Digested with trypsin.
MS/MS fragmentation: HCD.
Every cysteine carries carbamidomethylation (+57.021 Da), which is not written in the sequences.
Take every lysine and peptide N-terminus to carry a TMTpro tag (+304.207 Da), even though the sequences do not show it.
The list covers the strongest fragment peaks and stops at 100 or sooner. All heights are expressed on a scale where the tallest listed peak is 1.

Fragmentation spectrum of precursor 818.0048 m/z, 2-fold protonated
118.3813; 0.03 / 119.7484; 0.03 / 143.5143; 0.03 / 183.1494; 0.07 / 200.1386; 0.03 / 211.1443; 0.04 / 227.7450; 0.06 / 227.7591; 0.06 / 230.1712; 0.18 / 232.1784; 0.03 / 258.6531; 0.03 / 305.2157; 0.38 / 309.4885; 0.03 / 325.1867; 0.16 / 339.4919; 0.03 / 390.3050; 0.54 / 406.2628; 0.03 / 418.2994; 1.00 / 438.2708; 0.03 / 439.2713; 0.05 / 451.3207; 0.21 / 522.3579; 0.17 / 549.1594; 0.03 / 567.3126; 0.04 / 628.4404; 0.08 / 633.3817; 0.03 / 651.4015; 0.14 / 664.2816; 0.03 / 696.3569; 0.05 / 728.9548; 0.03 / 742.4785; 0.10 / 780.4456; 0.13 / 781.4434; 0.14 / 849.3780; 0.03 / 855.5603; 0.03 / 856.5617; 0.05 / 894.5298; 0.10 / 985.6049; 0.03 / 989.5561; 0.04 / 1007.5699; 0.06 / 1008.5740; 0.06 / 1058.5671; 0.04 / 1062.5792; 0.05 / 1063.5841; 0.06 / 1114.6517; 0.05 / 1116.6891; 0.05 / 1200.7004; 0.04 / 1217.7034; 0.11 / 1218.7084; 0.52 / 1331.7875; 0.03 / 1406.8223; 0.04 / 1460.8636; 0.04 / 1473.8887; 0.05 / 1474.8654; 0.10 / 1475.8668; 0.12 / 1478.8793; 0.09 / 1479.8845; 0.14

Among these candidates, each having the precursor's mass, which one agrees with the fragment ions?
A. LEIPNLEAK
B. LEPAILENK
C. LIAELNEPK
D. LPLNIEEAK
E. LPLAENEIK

LPLNIEEAK, option D. b and y ion matches: 5 for A, 3 for B, 3 for C, 10 for D and 5 for E.

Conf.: high
Fragment assignments: 183.1494 is PL-CO internal; 211.1443 is PL internal; 305.2157 is tag ion; 325.1867 is PLN internal; 390.3050 is a1; 418.2994 is b1; 438.2708 is PLNI internal; 451.3207 is y1; 522.3579 is y2; 567.3126 is PLNIE internal; 628.4404 is b3; 651.4015 is y3; 696.3569 is PLNIEE internal; 742.4785 is b4; 780.4456 is y4; 855.5603 is b5; 989.5561 is y6-H2O; 1007.5699 is y6; 1008.5740 is y6 isotope; 1217.7034 is y8